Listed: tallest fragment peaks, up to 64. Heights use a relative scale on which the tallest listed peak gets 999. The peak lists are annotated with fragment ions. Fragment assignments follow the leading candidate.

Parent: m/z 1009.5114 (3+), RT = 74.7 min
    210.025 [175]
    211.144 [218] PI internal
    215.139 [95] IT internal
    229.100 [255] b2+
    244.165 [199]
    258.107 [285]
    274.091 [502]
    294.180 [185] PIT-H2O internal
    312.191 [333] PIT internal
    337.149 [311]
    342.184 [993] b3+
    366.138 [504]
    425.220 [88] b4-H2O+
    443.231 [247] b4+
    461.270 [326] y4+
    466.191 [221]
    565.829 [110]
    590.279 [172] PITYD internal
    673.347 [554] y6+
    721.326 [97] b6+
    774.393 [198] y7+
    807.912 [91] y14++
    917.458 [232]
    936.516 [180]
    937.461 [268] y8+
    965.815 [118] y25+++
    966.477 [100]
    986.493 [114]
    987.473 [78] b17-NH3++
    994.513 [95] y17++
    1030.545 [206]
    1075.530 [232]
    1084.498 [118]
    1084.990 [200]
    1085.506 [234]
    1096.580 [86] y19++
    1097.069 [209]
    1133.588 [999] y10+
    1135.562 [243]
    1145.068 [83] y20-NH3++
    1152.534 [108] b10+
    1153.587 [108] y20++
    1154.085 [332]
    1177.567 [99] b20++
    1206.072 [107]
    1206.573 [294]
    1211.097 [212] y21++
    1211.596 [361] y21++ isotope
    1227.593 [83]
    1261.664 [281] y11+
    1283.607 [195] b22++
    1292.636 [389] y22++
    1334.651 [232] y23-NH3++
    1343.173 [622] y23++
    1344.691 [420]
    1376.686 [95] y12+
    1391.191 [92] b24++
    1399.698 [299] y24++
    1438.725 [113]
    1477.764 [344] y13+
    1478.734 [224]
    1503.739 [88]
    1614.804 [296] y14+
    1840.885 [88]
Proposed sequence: MPITYDNGFLFIHTDKPVYTPDQSVK
Estimated confidence: very likely
Modifications: none; Mass error: +7.5 ppm; Intensity explained: 60%; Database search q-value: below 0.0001; Species: Homo sapiens; Observed mass: 3025.512 Da

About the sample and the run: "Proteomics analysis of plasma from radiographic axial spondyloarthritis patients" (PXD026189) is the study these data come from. Origin (species): Homo sapiens. Sample conditions: material: depleted plasma; treatment: adalimumab; clinical group: axial spondyloarthritis, non-responder. The digesting enzyme was trypsin. Acquisition instrument: Q Exactive HF.